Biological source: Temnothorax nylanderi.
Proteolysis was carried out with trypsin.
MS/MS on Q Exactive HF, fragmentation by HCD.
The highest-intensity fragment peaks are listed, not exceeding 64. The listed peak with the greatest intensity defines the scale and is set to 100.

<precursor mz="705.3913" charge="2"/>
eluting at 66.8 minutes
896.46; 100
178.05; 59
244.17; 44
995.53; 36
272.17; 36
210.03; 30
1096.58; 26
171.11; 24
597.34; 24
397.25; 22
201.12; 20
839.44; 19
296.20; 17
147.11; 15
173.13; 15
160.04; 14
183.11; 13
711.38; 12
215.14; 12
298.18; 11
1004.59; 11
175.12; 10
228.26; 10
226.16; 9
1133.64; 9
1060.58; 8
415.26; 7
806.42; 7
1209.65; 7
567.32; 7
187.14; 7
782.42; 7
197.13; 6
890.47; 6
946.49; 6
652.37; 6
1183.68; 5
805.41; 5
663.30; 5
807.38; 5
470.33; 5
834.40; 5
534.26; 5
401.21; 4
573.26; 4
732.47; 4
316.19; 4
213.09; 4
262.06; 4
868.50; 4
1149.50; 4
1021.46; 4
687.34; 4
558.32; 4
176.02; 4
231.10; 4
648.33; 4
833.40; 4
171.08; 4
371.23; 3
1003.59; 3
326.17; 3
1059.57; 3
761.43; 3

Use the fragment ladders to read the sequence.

Precursor neutral mass is 1408.768 Da (m/z 705.3913, charge state 2+).

The y ladder begins at 19.018 (water plus a proton) and is read from the C-terminus:
y1 175.12: +156.10 = R
y2 272.17: +97.05 = P
y3 401.21: +129.04 = E
y5 597.34: +196.13 = tentatively P + V, order unknown
y6 711.38: +114.04 = N
y7 782.42: +71.04 = A
y8 839.44: +57.02 = G
y9 896.46: +57.02 = G
y10 995.53: +99.07 = V
y11 1096.58: +101.05 = T
y12 1209.65: +113.07 = L/I
From the last y ion to the whole peptide (MH+): 200.13 = tentatively L/I + S, or T + V, order unknown

b fragments, read from the N-terminus, starting with one proton (1.007):
b2 201.12: +200.11 = tentatively L/I + S, or T + V, order unknown
b4 415.26: +214.14 = tentatively L/I + T, order unknown

Reading, N- to C-terminus: (200.11 Da)LTVGGAN(196.13 Da)EPR (unresolved stretches are given as masses). L is written for L/I.

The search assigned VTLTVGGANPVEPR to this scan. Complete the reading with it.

Gap 200.11 -> VT (200.116)
Gap 196.13 -> PV (196.121)
Calculated mass 1408.767 Da; observed 1408.768 Da.

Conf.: 99%
Peak annotations:
| m/z | ion |
|---|---|
| 173.13 | a2 |
| 175.12 | y1 |
| 183.11 | b2-H2O |
| 187.14 | internal-TL-CO |
| 197.13 | internal-PV |
| 201.12 | b2 |
| 215.14 | internal-TL |
| 272.17 | y2 |
| 296.20 | b3-H2O |
| 298.18 | internal-TLT-H2O |
| 316.19 | internal-TLT |
| 326.17 | internal-PVE |
| 371.23 | internal-LTVG |
| 397.25 | b4-H2O |
| 401.21 | y3 |
| 415.26 | b4 |
| 597.34 | y5 |
| 711.38 | y6 |
| 782.42 | y7 |
| 839.44 | y8 |
| 896.46 | y9 |
| 995.53 | y10 |
| 1096.58 | y11 |
| 1209.65 | y12 |